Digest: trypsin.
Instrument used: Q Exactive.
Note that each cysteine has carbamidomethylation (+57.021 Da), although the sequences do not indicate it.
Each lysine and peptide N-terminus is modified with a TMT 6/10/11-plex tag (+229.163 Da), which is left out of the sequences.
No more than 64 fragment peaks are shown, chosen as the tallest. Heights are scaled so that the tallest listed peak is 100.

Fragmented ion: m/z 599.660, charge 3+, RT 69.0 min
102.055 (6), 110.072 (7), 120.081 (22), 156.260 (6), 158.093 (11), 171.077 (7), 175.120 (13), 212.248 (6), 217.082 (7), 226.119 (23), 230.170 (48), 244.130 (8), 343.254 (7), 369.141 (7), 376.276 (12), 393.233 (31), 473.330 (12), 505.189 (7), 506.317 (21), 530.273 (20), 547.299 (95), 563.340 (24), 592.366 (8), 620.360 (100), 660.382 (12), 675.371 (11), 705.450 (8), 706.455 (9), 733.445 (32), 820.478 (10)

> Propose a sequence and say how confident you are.
YIGGLSTSEIPQFR - high

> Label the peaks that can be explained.
b4 620.360
y4 547.299
whole tag 230.170
b5 733.445
b1 393.233
b3 563.340
PQ internal 226.119
F immonium 120.081
b2 506.317
y4-NH3 530.273
y1 175.120
y5 660.382
y1-NH3 158.093
b6 820.478
a5 705.450
a4 592.366
SE internal 217.082
E immonium 102.055